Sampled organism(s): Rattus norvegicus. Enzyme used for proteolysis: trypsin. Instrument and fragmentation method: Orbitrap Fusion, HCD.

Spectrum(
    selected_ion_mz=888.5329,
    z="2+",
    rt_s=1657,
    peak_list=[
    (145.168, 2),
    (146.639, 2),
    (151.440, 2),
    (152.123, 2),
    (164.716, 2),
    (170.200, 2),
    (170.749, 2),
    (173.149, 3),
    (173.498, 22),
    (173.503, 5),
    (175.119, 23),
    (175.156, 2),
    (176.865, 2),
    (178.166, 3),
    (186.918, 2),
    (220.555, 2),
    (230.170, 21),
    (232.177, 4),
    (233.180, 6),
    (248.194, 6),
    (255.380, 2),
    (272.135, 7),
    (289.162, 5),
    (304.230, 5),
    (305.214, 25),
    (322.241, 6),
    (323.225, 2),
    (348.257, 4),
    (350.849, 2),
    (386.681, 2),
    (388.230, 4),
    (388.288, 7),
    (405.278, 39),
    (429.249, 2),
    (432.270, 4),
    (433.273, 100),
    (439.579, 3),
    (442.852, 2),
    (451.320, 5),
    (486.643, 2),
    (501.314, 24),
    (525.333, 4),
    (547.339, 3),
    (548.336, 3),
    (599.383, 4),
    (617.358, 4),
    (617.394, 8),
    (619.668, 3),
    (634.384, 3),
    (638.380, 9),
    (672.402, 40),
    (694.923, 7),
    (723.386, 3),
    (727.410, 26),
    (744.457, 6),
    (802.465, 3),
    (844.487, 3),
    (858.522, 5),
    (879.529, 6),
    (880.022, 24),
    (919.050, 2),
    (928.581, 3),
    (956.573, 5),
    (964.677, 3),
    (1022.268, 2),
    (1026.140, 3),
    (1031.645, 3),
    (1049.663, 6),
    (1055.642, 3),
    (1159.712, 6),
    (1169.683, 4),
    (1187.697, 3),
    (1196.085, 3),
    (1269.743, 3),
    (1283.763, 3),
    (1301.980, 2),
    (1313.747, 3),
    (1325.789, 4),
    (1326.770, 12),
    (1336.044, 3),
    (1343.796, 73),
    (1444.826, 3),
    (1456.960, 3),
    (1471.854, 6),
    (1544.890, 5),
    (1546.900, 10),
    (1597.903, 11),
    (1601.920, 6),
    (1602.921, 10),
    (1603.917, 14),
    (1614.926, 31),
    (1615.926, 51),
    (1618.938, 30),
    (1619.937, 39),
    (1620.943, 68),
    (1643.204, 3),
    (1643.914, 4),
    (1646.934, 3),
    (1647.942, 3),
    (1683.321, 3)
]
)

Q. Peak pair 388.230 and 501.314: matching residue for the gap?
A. The residue mass of leucine or isoleucine (L/I) is 113.084, which matches the gap of 113.084.

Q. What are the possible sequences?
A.
1) [TMTpro]-QPSK[TMTpro]PEIVNR [very strong]

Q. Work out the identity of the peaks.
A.
y1 175.119
y2 289.162
y3 388.230
y4 501.314
y6 727.410
y7 1159.712
y9 1343.796
y9++ 672.402
b1 433.273
b3 617.358
b4 1049.663
b6++ 638.380
b7++ 694.923
b8++ 744.457
y2-NH3 272.135
y9-H2O 1325.789
y9-NH3 1326.770
b4-H2O 1031.645
a1 405.278
prec-H2O++ 879.529
prec-NH3++ 880.022
internal PSK[TMTpro]-H2O 599.383
internal PSK[TMTpro] 617.394
internal PSK[TMTpro]PEI 956.573
whole tag 305.214

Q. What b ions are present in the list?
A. b1, b3, b4, b6, b7 and b8.

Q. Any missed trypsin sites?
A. Zero missed sites.

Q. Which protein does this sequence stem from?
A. CD166 antigen (Alcam, O35112), residues 133 to 142.